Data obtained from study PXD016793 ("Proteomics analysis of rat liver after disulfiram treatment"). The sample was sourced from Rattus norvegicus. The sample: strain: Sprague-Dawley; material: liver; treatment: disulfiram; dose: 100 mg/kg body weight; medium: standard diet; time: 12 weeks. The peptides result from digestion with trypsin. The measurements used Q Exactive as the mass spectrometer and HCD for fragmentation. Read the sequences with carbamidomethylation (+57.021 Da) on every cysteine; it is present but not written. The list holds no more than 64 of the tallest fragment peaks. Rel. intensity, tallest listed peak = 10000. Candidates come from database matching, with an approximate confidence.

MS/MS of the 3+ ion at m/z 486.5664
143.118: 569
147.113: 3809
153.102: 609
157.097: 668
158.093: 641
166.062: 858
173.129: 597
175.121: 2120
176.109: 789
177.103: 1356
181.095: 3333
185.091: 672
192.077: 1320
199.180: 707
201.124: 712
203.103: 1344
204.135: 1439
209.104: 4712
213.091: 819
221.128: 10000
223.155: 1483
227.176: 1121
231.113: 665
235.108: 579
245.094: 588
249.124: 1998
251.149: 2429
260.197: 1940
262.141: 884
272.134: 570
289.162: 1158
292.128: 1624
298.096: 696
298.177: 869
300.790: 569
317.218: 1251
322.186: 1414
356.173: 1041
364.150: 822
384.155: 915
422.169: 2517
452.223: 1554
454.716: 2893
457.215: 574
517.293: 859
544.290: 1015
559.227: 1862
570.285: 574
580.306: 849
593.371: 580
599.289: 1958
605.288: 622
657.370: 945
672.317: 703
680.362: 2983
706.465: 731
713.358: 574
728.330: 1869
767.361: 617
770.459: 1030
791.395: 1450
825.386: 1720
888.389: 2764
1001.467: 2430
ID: TFAHLSELHCDK
Estimated confidence: 0.99
Mods: only the fixed ones
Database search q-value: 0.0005
Peptide ends: one end was not made by the enzyme
Residues the ladder does not order: T1-F2, A3-H4, S6-E7
Identified fragments: [(147.113, "y1"), (221.128, "a2"), (231.113, "b2-H2O"), (249.124, "b2"), (262.141, "y2"), (322.186, "internal AHL"), (356.173, "internal FAH"), (422.169, "y3"), (457.215, "b4"), (559.227, "y4"), (605.288, "y10(2+)"), (672.317, "y5"), (888.389, "y7"), (1001.467, "y8")]